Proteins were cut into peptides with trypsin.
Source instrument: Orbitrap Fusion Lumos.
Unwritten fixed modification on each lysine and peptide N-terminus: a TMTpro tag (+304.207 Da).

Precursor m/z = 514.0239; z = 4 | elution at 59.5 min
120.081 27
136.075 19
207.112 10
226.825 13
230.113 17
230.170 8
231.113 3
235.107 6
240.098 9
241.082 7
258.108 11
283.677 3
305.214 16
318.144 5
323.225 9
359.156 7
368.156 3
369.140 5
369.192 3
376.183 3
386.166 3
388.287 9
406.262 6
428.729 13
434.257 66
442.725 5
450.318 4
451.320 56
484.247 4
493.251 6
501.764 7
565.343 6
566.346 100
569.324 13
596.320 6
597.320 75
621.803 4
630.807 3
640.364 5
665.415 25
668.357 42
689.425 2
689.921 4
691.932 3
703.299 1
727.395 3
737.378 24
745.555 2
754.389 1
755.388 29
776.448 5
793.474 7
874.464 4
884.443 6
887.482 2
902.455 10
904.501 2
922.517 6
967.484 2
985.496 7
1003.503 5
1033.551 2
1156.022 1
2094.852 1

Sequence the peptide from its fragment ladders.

The precursor appears at m/z 514.0239 with charge 4+; its neutral mass is 2052.066 Da.

Series: y; read from: C-terminus; start: water plus a proton (19.018):
y1 451.320: +432.302 = K(+304.21)
y2 566.346: +115.026 = D
y3 665.415: +99.069 = V
y4 793.474: +128.059 = Q
y5 922.517: +129.043 = E
Gap from the last y ion to MH+: 1130.56 = a stretch that the mass alone does not identify

Starting from a proton (1.007), the b series reads from the N-terminus:
b1 434.257: +433.250 = E with the terminal +304.21
b2 597.320: +163.063 = Y
b3 668.357: +71.037 = A
b4 755.388: +87.031 = S
b5 902.455: +147.067 = F
b6 1003.503: +101.048 = T

Across the two ladders, b 1003.503 to the complement of y 922.517: 128.06 = Q

So the match is EYASFTQEQVDK, and its mass works out to 2052.066 Da.

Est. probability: 99%
Assignments: 451.320 is y1 | 566.346 is y2 | 283.677 is y2++ | 665.415 is y3 | 793.474 is y4 | 922.517 is y5 | 434.257 is b1 | 597.320 is b2 | 668.357 is b3 | 755.388 is b4 | 902.455 is b5 | 1003.503 is b6 | 776.448 is y4-NH3 | 904.501 is y5-H2O | 1033.551 is y6-NH3 | 737.378 is b4-H2O | 884.443 is b5-H2O | 985.496 is b6-H2O | 406.262 is a1 | 569.324 is a2 | 640.364 is a3 | 727.395 is a4 | 874.464 is a5 | 207.112 is int YA-CO | 230.113 is int TQ | 235.107 is int YA | 240.098 is int QE-H2O | 258.108 is int QE | 359.156 is int TQE | 368.156 is int QEQ-H2O | 386.166 is int QEQ | 120.081 is imm F | 136.075 is imm Y | 305.214 is tag ion